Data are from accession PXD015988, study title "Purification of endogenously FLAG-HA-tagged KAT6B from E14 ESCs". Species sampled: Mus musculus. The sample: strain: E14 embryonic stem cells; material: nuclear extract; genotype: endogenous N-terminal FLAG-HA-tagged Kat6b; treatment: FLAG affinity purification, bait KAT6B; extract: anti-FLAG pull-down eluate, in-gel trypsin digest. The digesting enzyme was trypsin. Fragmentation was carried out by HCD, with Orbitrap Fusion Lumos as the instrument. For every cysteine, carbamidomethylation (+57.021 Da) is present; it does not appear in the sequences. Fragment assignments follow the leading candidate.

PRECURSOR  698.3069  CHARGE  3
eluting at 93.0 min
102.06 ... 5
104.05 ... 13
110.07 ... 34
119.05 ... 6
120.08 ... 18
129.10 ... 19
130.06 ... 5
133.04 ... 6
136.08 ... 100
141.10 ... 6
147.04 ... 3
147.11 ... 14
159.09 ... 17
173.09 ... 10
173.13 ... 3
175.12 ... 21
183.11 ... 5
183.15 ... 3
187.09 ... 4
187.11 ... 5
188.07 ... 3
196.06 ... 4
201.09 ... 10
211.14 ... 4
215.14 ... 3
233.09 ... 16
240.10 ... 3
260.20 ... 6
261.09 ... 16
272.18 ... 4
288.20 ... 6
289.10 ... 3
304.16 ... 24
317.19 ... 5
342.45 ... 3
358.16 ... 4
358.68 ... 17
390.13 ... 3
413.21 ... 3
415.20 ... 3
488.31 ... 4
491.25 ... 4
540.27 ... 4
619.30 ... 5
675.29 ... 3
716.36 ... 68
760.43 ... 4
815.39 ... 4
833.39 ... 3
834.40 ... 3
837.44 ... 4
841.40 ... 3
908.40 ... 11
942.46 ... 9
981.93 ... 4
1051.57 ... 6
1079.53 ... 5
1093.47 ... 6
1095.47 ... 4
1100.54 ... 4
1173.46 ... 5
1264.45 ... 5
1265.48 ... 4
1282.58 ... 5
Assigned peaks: {"y1 +R": 175.12, "y2 +E": 304.16, "y5 +SID": 619.30, "y6 +P": 716.36, "y6++": 358.68, "b2 +ME": 261.09, "b3 +E": 390.13, "b5 +VW": 675.29, "y14-NH3++": 908.40, "a2": 233.09, "internal-IP-CO": 183.15, "internal-IP": 211.14, "internal-EEV": 358.16, "internal-PSID": 413.21, "internal-EVW": 415.20, "imm. E": 102.06, "imm. M": 104.05, "imm. H": 110.07, "imm. C(cam)": 133.04, "imm. Y": 136.08, "imm. W": 159.09}
Proposed peptide: MEEVWHYECIPSIDER
Chance of being right: 90%
PTMs: only the fixed ones
Elemental formula: C91H133N23O30S2
Calculated mass: 2091.9030 Da
Mass error: -2.0 ppm
Explained intensity: 62%
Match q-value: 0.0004
Source protein: BEN domain-containing protein 3 (Bend3, Q6PAL0)
Protein's organism: Mus musculus
Observed mass: 2091.899 Da
Order not fixed by the main ion series: M1-E2, V4-W5, H6-I10, S12-D14